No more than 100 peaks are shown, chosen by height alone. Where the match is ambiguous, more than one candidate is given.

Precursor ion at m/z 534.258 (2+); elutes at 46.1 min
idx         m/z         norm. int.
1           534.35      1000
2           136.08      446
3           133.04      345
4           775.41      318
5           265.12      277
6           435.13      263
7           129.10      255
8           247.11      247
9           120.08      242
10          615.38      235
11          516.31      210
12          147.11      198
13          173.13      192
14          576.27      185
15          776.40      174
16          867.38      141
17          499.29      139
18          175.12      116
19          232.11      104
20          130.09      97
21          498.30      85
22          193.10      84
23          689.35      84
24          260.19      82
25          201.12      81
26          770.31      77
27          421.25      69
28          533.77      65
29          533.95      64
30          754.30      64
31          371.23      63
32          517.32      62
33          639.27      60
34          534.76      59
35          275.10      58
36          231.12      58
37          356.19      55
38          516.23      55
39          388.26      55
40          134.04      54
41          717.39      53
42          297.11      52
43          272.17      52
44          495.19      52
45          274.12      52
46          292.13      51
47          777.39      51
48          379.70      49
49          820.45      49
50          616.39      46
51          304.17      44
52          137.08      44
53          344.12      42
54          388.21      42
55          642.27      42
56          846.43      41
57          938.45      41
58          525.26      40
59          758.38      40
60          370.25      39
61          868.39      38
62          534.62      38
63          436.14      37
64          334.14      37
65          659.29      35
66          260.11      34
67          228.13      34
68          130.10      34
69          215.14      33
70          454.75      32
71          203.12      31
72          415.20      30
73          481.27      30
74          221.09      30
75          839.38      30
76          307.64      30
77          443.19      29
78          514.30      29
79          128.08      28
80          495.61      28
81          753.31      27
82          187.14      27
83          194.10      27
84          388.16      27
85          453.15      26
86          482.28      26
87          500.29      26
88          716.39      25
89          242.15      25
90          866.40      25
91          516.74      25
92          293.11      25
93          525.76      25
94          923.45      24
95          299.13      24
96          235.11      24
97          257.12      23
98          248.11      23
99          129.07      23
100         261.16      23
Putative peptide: GSFSLGEQSR (prob. 90%)
Elemental formula: C44H70N14O17; Matched intensity: 12%; Source protein: DDB1- and CUL4-associated factor 11 (Dcaf11, G3HDE7); Precursor neutral mass: 1066.501 Da
Fragment matches: 175.12 y1, 576.27 y5, 689.35 y6, 776.40 y7, 923.45 y8, 292.13 b3, 758.38 y7-H2O, 379.70 y7-H2O^2, 274.12 b3-H2O, 120.08 immonium F

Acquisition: The biological material was derived from Cricetulus griseus. Sample details: strain: CHO-K1 (monoclonal antibody producing); material: cells; medium: SFM-II; treatment: temperature shift to 31 °C. Cleavage enzyme: trypsin. The spectra come from Orbitrap Eclipse, and fragmentation was by HCD.